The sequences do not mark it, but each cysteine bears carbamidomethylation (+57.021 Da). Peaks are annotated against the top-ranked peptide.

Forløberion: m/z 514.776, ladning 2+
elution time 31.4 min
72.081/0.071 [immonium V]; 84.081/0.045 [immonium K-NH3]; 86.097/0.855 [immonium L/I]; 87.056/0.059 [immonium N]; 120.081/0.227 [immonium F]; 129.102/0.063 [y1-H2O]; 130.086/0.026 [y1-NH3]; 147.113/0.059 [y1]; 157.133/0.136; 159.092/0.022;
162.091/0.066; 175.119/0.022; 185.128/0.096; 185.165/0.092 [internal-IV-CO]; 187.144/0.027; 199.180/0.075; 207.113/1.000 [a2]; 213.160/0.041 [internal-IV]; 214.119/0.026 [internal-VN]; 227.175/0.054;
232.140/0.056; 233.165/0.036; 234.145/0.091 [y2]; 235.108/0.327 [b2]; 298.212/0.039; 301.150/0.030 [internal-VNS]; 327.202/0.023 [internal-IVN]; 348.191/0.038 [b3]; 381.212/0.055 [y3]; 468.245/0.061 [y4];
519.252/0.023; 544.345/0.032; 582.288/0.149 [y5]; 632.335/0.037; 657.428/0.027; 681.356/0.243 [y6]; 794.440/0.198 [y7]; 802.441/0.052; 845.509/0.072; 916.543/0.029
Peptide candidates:
1. SFIVNSFSK	high
Modifications: none | Formula: C48H73N11O14 | Calculated monoisotopic mass: 1027.5338 Da | Intensity explained: 81% | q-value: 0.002 | Organism: Acetivibrio thermocellus | Residues whose order the peaks leave open: S1-F2

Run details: The proteins had been digested by trypsin. Note that the data were acquired on Q Exactive with HCD fragmentation.